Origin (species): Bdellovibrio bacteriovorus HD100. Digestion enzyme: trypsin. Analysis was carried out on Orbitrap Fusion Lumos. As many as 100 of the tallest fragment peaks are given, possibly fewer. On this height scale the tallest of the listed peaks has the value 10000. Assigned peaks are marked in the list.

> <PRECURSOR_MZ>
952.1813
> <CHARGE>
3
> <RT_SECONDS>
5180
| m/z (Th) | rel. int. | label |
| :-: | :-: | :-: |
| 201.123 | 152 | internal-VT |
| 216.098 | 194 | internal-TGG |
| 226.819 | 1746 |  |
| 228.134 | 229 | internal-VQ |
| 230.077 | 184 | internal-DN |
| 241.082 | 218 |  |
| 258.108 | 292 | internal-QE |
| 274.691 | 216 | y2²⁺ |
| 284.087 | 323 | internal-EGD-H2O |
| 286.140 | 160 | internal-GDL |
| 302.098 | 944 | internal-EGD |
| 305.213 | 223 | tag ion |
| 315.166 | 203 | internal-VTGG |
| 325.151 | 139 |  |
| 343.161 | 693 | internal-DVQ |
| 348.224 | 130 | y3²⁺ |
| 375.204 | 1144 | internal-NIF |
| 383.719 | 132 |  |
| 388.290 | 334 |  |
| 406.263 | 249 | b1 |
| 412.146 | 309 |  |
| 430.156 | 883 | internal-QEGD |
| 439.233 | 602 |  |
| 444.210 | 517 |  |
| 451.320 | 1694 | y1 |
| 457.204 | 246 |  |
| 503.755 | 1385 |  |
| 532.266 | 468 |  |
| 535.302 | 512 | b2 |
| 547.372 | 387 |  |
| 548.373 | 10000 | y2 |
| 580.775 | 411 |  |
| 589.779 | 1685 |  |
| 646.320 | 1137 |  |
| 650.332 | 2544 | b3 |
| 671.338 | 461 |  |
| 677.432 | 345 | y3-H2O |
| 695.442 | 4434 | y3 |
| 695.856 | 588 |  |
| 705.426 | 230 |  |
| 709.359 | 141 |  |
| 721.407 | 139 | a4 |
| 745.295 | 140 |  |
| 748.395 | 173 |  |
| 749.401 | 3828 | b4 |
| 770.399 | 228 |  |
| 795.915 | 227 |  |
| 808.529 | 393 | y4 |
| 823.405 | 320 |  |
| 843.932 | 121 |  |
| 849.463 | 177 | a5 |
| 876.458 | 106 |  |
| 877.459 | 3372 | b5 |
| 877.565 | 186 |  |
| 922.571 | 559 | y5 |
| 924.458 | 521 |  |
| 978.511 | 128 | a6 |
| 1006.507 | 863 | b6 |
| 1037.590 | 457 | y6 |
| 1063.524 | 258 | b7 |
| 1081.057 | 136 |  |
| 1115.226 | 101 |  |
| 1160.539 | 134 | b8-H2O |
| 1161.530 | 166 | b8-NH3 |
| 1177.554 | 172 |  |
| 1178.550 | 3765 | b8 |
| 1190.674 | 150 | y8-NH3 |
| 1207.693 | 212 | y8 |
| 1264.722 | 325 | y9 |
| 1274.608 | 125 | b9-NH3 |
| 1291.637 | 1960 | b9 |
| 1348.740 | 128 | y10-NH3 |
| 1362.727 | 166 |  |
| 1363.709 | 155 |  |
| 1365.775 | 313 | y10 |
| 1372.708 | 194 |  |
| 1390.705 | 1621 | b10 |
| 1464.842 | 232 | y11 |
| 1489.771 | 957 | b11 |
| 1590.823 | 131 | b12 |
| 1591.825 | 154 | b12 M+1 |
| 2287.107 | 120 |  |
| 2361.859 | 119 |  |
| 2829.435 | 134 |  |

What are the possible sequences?
[TMTpro]-TEDVQEGDLVVTGGLDNIFPK[TMTpro]
Probability correct: 0.99